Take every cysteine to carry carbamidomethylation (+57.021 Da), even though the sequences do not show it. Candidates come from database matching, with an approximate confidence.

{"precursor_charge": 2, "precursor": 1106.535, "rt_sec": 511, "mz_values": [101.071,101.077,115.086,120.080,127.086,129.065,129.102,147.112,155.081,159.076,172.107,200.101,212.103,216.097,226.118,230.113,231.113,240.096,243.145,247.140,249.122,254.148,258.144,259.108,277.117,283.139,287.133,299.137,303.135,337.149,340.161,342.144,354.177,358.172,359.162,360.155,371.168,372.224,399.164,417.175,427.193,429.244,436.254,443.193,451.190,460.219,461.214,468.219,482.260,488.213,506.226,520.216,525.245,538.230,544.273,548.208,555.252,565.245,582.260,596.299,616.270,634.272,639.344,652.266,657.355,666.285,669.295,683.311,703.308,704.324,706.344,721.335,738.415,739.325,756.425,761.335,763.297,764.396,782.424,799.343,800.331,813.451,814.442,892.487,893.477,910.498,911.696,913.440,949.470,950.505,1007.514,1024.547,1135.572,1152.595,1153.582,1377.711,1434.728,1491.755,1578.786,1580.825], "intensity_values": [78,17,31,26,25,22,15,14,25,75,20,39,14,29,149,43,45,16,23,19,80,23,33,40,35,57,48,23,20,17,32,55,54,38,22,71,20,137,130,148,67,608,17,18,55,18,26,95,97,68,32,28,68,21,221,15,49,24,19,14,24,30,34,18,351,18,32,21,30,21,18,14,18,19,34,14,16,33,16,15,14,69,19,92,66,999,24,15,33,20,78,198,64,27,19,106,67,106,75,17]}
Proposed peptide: EFTGAQSGGPQQNPGVLDGPQK
Probability correct: 0.99
Chemical formula: C94H146N28O34; Monoisotopic mass: 2211.0556 Da; Intensity explained: 80%; Backbone bonds with an ion: 16 of 21; Residues whose order the peaks leave open: E1-F2, T3-A5, P10-Q11, P20-Q21
Annotation:
| m/z | ion |
|---|---|
| 147.112 | y1 |
| 372.224 | y3 |
| 429.244 | y4 |
| 544.273 | y5 |
| 657.355 | y6 |
| 756.425 | y7 |
| 813.451 | y8 |
| 910.498 | y9 |
| 1024.547 | y10 |
| 1152.595 | y11 |
| 1377.711 | y13 |
| 1434.728 | y14 |
| 1491.755 | y15 |
| 1578.786 | y16 |
| 277.117 | b2 |
| 506.226 | b5 |
| 129.102 | y1-H2O |
| 258.144 | y2-NH3 |
| 639.344 | y6-H2O |
| 738.415 | y7-H2O |
| 892.487 | y9-H2O |
| 893.477 | y9-NH3 |
| 1007.514 | y10-NH3 |
| 1135.572 | y11-NH3 |
| 259.108 | b2-H2O |
| 360.155 | b3-H2O |
| 417.175 | b4-H2O |
| 488.213 | b5-H2O |
| 616.270 | b6-H2O |
| 703.308 | b7-H2O |
| 249.122 | a2 |
| 127.086 | GP-CO internal |
| 129.065 | GA internal |
| 155.081 | GP internal |
| 159.076 | TG internal |
| 172.107 | AQ-CO internal |
| 200.101 | AQ internal |
| 212.103 | NP internal |
| 216.097 | QS internal |
| 226.118 | PQ internal |
| 230.113 | TGA internal |
| 254.148 | PGV internal |
| 283.139 | GPQ internal |
| 287.133 | AQS internal |
| 299.137 | SGGP internal |
| 340.161 | QNP internal |
| 354.177 | PQQ internal |
| 358.172 | TGAQ internal |
| 371.168 | QQN internal |
| 468.219 | PQQN internal |
| 482.260 | PGVLD internal |
| 101.071 | imm(Q) |
| 120.080 | imm(F) |

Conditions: Protease for the digest: trypsin. Spectra were acquired on Orbitrap Fusion Lumos.